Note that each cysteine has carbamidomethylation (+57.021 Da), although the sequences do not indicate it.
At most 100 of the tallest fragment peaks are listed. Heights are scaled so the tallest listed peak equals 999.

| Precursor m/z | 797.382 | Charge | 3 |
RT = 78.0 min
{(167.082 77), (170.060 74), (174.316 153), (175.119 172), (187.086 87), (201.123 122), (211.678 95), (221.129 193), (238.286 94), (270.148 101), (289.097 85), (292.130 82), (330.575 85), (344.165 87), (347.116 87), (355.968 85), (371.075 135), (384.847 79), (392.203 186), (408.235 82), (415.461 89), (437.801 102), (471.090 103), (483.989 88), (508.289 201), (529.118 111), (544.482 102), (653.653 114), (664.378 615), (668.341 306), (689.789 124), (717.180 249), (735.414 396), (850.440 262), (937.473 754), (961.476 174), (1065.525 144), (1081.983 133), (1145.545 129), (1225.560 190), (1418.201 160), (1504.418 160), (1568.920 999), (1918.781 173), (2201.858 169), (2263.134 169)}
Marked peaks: 175.119 = y1 +R, 508.289 = y4 +YAV, 664.378 = y6 +GV, 735.414 = y7 +A, 850.440 = y8 +D, 937.473 = y9 +S, 1065.525 = y10 +Q, 1225.560 = y11 +C, 961.476 = b9-H2O, 221.129 = a2
Proposed sequence: TFGQGLEFVWCQSDAGVYAVR
How sure: very likely
PTMs: only the fixed ones
Elemental formula: C108H156N28O32S
Matched intensity: 37%
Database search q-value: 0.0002
Observed mass: 2389.124 Da

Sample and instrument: The origin of the sample is Schistosoma mansoni. The proteins underwent trypsin digestion.